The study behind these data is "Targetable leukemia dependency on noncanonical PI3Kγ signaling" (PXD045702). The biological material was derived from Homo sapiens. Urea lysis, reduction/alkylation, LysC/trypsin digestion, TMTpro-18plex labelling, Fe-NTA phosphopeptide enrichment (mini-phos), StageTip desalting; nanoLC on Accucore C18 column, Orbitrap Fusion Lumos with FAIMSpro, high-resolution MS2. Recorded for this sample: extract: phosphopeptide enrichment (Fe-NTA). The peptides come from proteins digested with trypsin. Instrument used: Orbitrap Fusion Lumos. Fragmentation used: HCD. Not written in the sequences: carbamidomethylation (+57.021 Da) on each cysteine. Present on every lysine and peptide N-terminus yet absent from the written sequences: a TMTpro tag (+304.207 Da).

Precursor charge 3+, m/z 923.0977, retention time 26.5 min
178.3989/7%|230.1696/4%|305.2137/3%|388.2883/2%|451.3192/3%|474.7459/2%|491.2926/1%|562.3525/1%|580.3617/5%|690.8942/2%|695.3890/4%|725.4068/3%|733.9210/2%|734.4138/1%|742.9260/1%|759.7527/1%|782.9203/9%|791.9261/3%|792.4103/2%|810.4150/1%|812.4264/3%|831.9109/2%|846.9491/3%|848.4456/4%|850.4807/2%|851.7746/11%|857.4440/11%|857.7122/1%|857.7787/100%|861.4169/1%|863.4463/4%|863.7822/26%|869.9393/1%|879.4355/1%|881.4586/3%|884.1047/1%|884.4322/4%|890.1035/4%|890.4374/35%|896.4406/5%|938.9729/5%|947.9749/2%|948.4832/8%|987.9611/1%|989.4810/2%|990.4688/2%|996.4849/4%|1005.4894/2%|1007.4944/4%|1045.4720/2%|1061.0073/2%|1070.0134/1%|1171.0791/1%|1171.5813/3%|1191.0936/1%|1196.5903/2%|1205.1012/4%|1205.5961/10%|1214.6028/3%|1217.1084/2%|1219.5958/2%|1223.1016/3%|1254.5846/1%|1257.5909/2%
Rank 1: WGREDKS[Phospho]DQS[Phospho]DDEK
Est. probability: 0.99
Mass error: -0.3 ppm | Intensity explained: 27% | Cleavages seen: 8 of 13 | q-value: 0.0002 | Protein match: RNA polymerase-associated protein LEO1 (LEO1, Q8WVC0) | Location: 145-158 | Neutral mass: 2766.271 Da
Ions assigned:
451.3192	y1+
580.3617	y2+
695.3890	y3+
810.4150	y4+
491.2926	b1+
948.4832	b5+
474.7459	b5++
690.8942	b6++
831.9109	b8++
562.3525	y2-H2O+
792.4103	y4-H2O+
879.4355	y5-H3PO4+
1007.4944	y6-H3PO4+
861.4169	y9-H3PO4++
725.4068	b7-H3PO4++
782.9203	b8-H3PO4++
846.9491	b9-H3PO4++
987.9611	b11-H3PO4++
1045.4720	b12-H3PO4++
890.4374	parent-H3PO4+++
305.2137	cleaved tag